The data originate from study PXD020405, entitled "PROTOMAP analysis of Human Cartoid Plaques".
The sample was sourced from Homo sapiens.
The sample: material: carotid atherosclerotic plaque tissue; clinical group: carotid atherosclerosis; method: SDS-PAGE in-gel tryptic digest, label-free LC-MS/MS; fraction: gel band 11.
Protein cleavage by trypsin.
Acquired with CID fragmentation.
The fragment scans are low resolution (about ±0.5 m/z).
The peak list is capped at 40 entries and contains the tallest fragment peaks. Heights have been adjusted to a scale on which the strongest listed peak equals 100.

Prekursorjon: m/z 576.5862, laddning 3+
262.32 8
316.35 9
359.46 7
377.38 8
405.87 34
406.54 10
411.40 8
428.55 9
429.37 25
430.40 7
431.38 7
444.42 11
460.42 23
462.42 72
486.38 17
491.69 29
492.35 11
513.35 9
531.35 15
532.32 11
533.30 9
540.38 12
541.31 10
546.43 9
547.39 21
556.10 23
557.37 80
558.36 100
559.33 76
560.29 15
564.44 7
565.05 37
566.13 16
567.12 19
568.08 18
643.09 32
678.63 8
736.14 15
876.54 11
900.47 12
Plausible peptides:
#1 QEDAC[Propionamide]QGDSGGPHVTR - possible
Precursor neutral mass: 1726.737 Da
Fragment matches: y8++ 405.87; y10++ 491.69; y11++ 556.10; y12++ 643.09; y13++ 678.63; y14++ 736.14